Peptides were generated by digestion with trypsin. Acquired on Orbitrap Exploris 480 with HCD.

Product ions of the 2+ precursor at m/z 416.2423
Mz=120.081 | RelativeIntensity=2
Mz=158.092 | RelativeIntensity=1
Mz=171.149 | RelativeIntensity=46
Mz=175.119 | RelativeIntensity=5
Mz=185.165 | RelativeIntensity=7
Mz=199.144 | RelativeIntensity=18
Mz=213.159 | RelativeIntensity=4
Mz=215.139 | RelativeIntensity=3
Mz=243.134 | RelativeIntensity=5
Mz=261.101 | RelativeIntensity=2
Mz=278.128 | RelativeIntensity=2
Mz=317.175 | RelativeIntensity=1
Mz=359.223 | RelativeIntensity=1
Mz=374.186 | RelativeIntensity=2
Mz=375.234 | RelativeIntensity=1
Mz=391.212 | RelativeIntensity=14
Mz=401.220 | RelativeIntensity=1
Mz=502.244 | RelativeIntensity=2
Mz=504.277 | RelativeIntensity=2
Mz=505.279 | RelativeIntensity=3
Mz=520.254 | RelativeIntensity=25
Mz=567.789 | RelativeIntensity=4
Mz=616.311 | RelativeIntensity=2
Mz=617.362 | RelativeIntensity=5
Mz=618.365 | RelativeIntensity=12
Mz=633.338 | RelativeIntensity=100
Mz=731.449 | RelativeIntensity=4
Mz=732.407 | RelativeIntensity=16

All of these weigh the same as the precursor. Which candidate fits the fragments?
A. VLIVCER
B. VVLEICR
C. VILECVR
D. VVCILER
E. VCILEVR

Answer: B
How many b and y ions does each candidate match? 3 for A, 8 for B, 3 for C, 5 for D and 2 for E.

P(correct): 0.99
Fragment ions: 175.119 is y1, 278.128 is y2, 391.212 is y3, 520.254 is y4, 633.338 is y5, 317.175 is y5++, 732.407 is y6, 199.144 is b2, 158.092 is y1-NH3, 261.101 is y2-NH3, 374.186 is y3-NH3, 502.244 is y4-H2O, 616.311 is y5-NH3, 171.149 is a2, 185.165 is int VL-CO, 213.159 is int VL, 215.139 is int LE-CO, 243.134 is int LE